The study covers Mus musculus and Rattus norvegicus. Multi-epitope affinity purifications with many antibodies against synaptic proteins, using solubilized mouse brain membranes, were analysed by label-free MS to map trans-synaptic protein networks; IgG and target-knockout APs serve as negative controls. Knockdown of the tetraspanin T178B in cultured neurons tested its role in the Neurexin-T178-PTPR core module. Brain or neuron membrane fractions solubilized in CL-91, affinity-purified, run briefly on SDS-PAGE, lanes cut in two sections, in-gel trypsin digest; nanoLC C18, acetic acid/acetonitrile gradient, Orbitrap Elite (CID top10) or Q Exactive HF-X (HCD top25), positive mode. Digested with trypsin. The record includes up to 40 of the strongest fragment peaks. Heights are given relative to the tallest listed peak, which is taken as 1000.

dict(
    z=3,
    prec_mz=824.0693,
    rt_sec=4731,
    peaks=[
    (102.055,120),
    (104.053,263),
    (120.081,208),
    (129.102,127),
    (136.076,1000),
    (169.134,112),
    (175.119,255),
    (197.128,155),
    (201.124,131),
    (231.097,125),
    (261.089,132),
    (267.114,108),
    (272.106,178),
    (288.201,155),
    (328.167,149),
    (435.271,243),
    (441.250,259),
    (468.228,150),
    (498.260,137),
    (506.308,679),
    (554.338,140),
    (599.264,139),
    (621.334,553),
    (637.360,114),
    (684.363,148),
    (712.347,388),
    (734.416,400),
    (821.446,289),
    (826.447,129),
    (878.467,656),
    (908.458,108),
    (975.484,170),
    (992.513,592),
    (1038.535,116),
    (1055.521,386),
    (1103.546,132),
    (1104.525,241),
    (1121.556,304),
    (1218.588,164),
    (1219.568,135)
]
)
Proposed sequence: C[Pyro-carbamidomethyl]KPVMIITEYMENGSLDAFLR
Confidence in the match: 0.75
Measured neutral mass: 2469.186 Da
Peak assignments: 175.12 [y1], 288.20 [y2], 435.27 [y3], 506.31 [y4], 621.33 [y5], 734.42 [y6], 821.45 [y7], 878.47 [y8], 992.51 [y9], 1121.56 [y10], 272.11 [b2], 468.23 [b4], 599.26 [b5], 712.35 [b6], 1055.52 [b9], 1218.59 [b10], 975.48 [y9-NH3], 1103.55 [y10-H2O], 1104.53 [y10-NH3], 169.13 [int PV-CO], 197.13 [int PV], 201.12 [int SL], 231.10 [int TE], 261.09 [int ME], 328.17 [int PVM], 441.25 [int PVMI], 554.34 [int PVMII], 102.06 [E immonium], 104.05 [M immonium], 120.08 [F immonium], 136.08 [Y immonium]